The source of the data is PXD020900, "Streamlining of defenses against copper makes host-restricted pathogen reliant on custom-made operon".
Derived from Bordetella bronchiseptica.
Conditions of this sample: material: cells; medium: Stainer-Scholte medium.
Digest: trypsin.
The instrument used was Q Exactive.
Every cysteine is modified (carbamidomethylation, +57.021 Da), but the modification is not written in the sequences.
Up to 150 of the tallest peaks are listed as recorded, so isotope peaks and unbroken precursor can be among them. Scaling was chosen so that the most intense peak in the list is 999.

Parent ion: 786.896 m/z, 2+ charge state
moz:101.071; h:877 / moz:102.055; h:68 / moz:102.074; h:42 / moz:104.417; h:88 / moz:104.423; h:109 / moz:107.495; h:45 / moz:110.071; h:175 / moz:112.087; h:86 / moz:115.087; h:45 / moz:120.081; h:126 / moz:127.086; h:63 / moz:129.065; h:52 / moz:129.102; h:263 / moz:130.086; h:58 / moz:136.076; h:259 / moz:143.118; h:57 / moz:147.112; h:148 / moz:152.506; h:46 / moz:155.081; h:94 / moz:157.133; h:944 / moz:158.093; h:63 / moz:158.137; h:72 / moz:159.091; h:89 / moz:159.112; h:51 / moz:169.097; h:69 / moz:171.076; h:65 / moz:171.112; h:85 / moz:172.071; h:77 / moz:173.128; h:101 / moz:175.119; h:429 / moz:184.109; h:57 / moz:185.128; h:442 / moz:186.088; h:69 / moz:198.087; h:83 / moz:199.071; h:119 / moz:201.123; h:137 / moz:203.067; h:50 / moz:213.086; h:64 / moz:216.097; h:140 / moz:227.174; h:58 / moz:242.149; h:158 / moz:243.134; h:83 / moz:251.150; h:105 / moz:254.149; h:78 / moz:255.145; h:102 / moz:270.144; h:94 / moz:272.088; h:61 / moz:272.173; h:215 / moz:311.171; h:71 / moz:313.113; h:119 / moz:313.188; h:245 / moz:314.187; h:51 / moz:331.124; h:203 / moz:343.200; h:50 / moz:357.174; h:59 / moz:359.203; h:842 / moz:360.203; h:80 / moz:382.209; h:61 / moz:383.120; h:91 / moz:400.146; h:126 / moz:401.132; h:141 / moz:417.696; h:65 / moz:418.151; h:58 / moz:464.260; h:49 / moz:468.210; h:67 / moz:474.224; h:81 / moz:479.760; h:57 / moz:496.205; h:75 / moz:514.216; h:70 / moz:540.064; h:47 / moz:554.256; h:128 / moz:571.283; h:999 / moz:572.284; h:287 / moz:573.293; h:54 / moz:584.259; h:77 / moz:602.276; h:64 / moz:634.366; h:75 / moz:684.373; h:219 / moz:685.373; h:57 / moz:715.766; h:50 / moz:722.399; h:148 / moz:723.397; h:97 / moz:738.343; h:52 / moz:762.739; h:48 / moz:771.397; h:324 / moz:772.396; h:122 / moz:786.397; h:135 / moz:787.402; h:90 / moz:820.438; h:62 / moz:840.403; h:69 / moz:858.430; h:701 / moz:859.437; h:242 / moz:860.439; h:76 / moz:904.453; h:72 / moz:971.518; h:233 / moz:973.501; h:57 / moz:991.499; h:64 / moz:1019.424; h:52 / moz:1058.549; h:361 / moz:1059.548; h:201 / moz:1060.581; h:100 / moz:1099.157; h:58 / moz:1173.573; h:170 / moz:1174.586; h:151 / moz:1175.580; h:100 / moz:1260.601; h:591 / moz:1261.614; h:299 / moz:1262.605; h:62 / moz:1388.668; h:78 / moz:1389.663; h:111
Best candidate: AIQSDSLSSLPDSPR
Probability correct: 99%
Modifications: none
Calculated monoisotopic mass: 1571.7791 Da
Bond coverage: 13 of 14
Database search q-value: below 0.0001
Protein: Holliday junction branch migration complex subunit RuvB (ruvB, Q7WGB3)
Observed mass: 1571.777 Da
Peak labels: 101.071 imm(Q); 102.074 imm(Q) 13C; 112.087 imm(R-NH3); 157.133 a2+; 158.093 y1-NH3+; 158.137 a2+ 13C; 173.128 int. SL-CO; 175.119 y1+; 185.128 b2+; 198.087 int. QS-H2O; 201.123 int. SL; 203.067 int. SD; 213.086 int. PD; 216.097 int. QS; 242.149 int. IQ; 255.145 y2-NH3+; 272.173 y2+; 313.113 int. QSD-H2O; 313.188 b3+; 331.124 int. QSD; 359.203 y3+; 360.203 y3+ 13C; 382.209 b4-H2O+; 474.224 y4+; 554.256 y5-NH3+; 571.283 y5+; 572.284 y5+ 13C; 573.293 y5+ 13C2; 584.259 b6-H2O+; 602.276 b6+; 684.373 y6+; 685.373 y6+ 13C; 771.397 y7+; 772.396 y7+ 13C; 858.430 y8+; 859.437 y8+ 13C; 860.439 y8+ 13C2; 971.518 y9+; 1058.549 y10+; 1059.548 y10+ 13C; 1173.573 y11+; 1174.586 y11+ 13C; 1175.580 y11+ 13C2; 1260.601 y12+; 1261.614 y12+ 13C; 1388.668 y13+; 1389.663 y13+ 13C